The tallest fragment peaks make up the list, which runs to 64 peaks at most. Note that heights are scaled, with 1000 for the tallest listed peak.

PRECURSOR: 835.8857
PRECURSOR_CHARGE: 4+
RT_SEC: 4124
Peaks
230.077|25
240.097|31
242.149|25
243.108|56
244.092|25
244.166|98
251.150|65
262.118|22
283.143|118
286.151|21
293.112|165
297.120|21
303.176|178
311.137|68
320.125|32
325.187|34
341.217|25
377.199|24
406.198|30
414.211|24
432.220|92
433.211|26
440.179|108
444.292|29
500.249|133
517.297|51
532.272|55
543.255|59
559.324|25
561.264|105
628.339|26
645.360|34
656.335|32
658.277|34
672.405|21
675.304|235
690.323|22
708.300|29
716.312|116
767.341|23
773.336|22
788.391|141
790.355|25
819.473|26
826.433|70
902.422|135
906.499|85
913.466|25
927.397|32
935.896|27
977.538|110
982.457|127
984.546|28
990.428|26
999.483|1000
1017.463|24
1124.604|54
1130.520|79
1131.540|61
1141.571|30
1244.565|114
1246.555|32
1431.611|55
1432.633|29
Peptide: [+57.0215]-ADNNFNKEQQNAFYEILNMPNLNEEQR - 70%; else none of these - 30%
Neutral mass: 3339.514 Da
Ion assignments: 230.077 = int(DN), 243.108 = int(QN), 244.092 = b2, 262.118 = int(NF), 283.143 = int(FY-28), 286.151 = y2-17, 293.112 = int(YE), 303.176 = y2, 311.137 = int(FY), 325.187 = int(PNL), 341.217 = int(ILN), 406.198 = int(YEI), 414.211 = y3-18, 432.220 = y3, 440.179 = int(FYE), 500.249 = y8^2+, 543.255 = y4-18, 561.264 = y4, 658.277 = y5-17, 675.304 = y5, 716.312 = b12^2+, 788.391 = y6, 902.422 = y7, 927.397 = b15-17^2+, 935.896 = b15^2+, 982.457 = y8-17, 990.428 = b8, 999.483 = y8, 1130.520 = y9, 1244.565 = y10, 1246.555 = b10, 1431.611 = b12

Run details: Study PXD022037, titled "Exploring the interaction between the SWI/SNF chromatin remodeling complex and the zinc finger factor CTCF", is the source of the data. Taxon: Homo sapiens. Sample details: strain: WiT49; material: cell lysate immunoprecipitate; genotype: CTCF overexpression; treatment: anti-CTCF immunoprecipitation; lysate pretreatment: none. Enzyme used for proteolysis: trypsin. Fragment spectra were generated by HCD and measured on Q Exactive HF.